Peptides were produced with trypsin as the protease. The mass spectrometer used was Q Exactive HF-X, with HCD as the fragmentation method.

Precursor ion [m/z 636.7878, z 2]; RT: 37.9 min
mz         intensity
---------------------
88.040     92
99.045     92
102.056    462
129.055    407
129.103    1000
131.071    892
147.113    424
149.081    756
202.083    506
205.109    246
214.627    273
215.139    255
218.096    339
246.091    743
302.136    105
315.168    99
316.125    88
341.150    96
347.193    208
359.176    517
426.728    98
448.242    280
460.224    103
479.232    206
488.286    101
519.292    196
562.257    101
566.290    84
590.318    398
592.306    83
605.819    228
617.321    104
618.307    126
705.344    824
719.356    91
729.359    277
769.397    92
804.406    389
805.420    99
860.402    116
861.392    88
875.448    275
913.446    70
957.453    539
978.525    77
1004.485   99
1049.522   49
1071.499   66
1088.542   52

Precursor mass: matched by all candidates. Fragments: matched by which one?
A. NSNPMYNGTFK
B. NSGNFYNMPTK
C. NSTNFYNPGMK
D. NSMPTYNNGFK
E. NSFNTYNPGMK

Candidate A.

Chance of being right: 0.99
What each peak is:
147.11 → y_1+
566.29 → y_5+
729.36 → y_6+
860.40 → y_7+
957.45 → y_8+
479.23 → y_8++
1071.50 → y_9+
202.08 → b_2+
316.13 → b_3+
129.10 → y_1-H2O+